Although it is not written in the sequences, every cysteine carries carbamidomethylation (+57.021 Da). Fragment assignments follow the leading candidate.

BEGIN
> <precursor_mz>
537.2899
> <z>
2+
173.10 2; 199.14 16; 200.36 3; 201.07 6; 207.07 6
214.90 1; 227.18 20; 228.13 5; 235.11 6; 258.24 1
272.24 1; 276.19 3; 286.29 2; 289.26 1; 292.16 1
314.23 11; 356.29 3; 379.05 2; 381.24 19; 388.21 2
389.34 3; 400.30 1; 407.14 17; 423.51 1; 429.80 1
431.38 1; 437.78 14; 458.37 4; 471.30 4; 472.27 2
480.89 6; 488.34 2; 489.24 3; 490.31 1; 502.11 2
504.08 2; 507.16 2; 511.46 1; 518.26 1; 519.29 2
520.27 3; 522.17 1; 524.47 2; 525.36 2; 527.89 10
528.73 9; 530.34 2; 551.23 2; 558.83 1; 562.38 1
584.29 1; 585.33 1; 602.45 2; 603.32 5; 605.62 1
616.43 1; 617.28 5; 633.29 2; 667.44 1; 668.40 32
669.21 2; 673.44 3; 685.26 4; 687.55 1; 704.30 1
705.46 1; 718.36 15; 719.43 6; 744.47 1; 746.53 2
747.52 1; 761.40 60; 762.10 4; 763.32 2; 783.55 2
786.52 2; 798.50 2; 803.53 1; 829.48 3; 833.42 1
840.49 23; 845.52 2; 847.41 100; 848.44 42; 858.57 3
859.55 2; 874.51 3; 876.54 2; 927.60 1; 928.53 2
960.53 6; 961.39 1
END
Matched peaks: y2 +EK 276.19, y3 +I 389.34, y5 +DV 603.32, y6 +D 718.36, y7 +E 847.41, y8 +L 960.53, y8++ 480.89, b2 +LL 227.18, b3 +E 356.29, b6 +DDV 685.26, b7 +I 798.50, y7-H2O 829.48, a2 199.14, y6 iso1 719.43, y7 iso1 848.44, y8 iso1 961.39
What it could be:
1. LLEDDVIEK [0.99]
Mods: none; Elemental formula: C47H80N10O18; Backbone bonds with an ion: 6 of 8; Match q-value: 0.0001

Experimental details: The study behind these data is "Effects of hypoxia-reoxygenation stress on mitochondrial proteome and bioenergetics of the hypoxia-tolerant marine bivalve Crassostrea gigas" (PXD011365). Taxonomy: Magallana gigas. Experimental condition: material: gill mitochondria; extract: phosphoprotein-enriched mitochondrial proteins. enzyme=trypsin. Fragments were measured at unit resolution, so match them within 0.5 m/z.